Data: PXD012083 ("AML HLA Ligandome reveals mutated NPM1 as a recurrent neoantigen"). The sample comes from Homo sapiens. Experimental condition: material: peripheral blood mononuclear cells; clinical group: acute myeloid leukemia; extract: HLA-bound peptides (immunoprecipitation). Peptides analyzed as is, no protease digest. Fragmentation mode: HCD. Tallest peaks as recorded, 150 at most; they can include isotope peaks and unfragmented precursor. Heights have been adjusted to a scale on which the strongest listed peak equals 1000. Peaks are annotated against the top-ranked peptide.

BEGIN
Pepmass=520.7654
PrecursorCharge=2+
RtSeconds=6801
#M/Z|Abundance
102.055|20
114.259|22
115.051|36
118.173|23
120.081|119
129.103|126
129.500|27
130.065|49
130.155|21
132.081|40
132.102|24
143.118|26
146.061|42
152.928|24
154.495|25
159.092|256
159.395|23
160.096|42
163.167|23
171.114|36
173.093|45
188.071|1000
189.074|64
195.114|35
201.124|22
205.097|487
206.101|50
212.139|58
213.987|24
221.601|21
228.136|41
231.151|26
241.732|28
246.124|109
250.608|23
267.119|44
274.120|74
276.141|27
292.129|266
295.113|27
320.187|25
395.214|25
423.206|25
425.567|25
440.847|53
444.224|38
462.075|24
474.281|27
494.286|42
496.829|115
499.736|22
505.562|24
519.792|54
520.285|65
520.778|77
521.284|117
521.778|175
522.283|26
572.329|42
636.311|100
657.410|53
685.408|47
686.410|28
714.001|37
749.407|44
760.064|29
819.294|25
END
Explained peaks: 205.097: y1 +W; 292.129: y2 +S; 276.141: b2 +KM[+15.9949]; 423.206: b3 +F; 636.311: b6 +VGG; 749.407: b7 +L; 274.120: y2-H2O; 444.224: y4-H2O; 212.139: b2-CH4SO; 685.408: b7-CH4SO; 395.214: a3; 228.136: internal GGL; 120.081: imm F; 159.092: imm W; 160.096: imm W isotope; 206.101: y1 isotope; 686.410: b7-CH4SO isotope
Proposed sequence: KM[+15.9949]FVGGLSW (very high, 99%)
Elemental formula: C49H73N11O12S; Mass error: +0.2 ppm; Intensity explained: 36%; Backbone bonds with an ion: 5 of 8; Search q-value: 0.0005; Protein's organism: Homo sapiens; Observed mass: 1039.516 Da; Order not fixed by the main ion series: K1-M2, V4-G6